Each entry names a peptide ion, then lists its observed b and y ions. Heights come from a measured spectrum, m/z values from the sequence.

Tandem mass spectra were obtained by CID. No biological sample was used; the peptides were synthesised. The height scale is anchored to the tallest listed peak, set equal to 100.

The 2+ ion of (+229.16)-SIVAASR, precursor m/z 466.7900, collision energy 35
m/z = 175.1190 rel = 35 annotation = y1
m/z = 202.6162 rel = 3 annotation = y4^2
m/z = 262.1510 rel = 5 annotation = y2
m/z = 317.2022 rel = 25 annotation = b1
m/z = 333.1881 rel = 4 annotation = y3
m/z = 404.2252 rel = 14 annotation = y4
m/z = 430.2863 rel = 31 annotation = b2
m/z = 503.2936 rel = 28 annotation = y5
m/z = 529.3547 rel = 51 annotation = b3
m/z = 600.3918 rel = 84 annotation = b4
m/z = 616.3777 rel = 31 annotation = y6
m/z = 671.4290 rel = 100 annotation = b5
m/z = 758.4610 rel = 50 annotation = b6

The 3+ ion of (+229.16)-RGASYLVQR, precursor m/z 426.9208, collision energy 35
m/z = 175.1190 rel = 34 annotation = y1
m/z = 193.6393 rel = 5 annotation = b1^2
m/z = 201.6266 rel = 4 annotation = y3^2
m/z = 222.1500 rel = 3 annotation = b2^2
m/z = 257.6686 rel = 5 annotation = b3^2
m/z = 258.1686 rel = 4 annotation = y4^2
m/z = 301.1846 rel = 14 annotation = b4^2
m/z = 303.1775 rel = 21 annotation = y2
m/z = 339.7003 rel = 3 annotation = y5^2
m/z = 382.7163 rel = 32 annotation = b5^2
m/z = 386.2713 rel = 3 annotation = b1
m/z = 402.2459 rel = 80 annotation = y3
m/z = 418.7349 rel = 24 annotation = y7^2
m/z = 439.2583 rel = 88 annotation = b6^2
m/z = 447.2456 rel = 1 annotation = y8^2
m/z = 488.7925 rel = 100 annotation = b7^2
m/z = 514.3299 rel = 3 annotation = b3
m/z = 515.3300 rel = 48 annotation = y4
m/z = 552.8218 rel = 86 annotation = b8^2
m/z = 601.3619 rel = 2 annotation = b4
m/z = 678.3933 rel = 19 annotation = y5
m/z = 764.4252 rel = 10 annotation = b5
m/z = 765.4254 rel = 6 annotation = y6
m/z = 836.4625 rel = 2 annotation = y7
m/z = 877.5093 rel = 13 annotation = b6
m/z = 893.4839 rel = 3 annotation = y8
m/z = 976.5778 rel = 7 annotation = b7

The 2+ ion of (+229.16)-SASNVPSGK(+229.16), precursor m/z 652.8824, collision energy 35
m/z = 317.2022 rel = 6 annotation = b1
m/z = 376.2757 rel = 6 annotation = y1
m/z = 388.2393 rel = 7 annotation = b2
m/z = 433.2972 rel = 8 annotation = y2
m/z = 459.2663 rel = 3 annotation = y7^2
m/z = 475.2714 rel = 4 annotation = b3
m/z = 520.3292 rel = 6 annotation = y3
m/z = 589.3143 rel = 35 annotation = b4
m/z = 617.3820 rel = 100 annotation = y4
m/z = 688.3827 rel = 59 annotation = b5
m/z = 716.4504 rel = 9 annotation = y5
m/z = 785.4355 rel = 1 annotation = b6
m/z = 830.4933 rel = 7 annotation = y6
m/z = 872.4675 rel = 2 annotation = b7
m/z = 917.5254 rel = 6 annotation = y7
m/z = 929.4890 rel = 3 annotation = b8
m/z = 988.5625 rel = 8 annotation = y8